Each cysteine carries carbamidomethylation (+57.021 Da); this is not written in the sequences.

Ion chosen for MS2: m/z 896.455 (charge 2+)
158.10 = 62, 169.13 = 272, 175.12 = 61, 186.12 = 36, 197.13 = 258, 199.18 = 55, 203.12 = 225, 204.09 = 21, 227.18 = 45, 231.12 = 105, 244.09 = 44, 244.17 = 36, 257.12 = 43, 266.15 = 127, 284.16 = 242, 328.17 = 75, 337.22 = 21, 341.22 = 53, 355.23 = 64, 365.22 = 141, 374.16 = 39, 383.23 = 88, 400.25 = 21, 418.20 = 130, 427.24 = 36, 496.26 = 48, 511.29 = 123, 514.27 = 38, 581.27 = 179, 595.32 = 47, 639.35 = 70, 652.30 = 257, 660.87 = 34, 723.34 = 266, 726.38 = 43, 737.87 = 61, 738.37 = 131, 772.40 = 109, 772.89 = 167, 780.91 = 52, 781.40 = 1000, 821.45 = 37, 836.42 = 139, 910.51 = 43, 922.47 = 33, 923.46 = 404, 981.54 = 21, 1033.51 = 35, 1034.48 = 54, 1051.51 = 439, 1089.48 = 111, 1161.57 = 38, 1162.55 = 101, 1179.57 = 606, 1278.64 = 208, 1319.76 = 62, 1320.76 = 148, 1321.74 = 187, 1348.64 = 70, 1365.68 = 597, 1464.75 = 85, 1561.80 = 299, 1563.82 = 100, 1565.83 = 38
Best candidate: MVPVSVQQSLAAYNQ[+0.9840]R
P(correct): 0.80
Also possible: MVPVSVQQSLAAYN[+0.9840]QR (0.20)
Too few site-determining ions to place the modification firmly.
Taxon: Homo sapiens
Neutral mass: 1790.895 Da
Assignments under the best match: [(175.12, "y1"), (418.20, "y3"), (581.27, "y4"), (652.30, "y5"), (723.34, "y6"), (836.42, "y7"), (923.46, "y8"), (1051.51, "y9"), (1179.57, "y10"), (1278.64, "y11"), (1365.68, "y12"), (1464.75, "y13"), (1561.80, "y14"), (781.40, "y14++"), (231.12, "b2"), (328.17, "b3"), (427.24, "b4"), (514.27, "b5"), (1033.51, "y9-H2O"), (1034.48, "y9-NH3"), (1161.57, "y10-H2O"), (1162.55, "y10-NH3"), (1348.64, "y12-NH3"), (772.40, "y14-H2O++"), (772.89, "y14-NH3++"), (496.26, "b5-H2O"), (595.32, "b6-H2O"), (203.12, "a2"), (169.13, "VP-CO internal"), (197.13, "VP internal"), (244.09, "NQ[+0.9840] internal"), (257.12, "QQ internal"), (266.15, "PVS-H2O internal"), (284.16, "PVS internal"), (383.23, "VPVS internal")]

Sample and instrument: The sample material stems from Homo sapiens. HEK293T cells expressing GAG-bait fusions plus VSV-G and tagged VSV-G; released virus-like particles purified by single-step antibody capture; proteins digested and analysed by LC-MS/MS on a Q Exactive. The sample: strain: HEK293T; material: virus-like particles; genotype: GAG-FADD bait. Enzyme used for proteolysis: trypsin. Method used for fragmentation: HCD.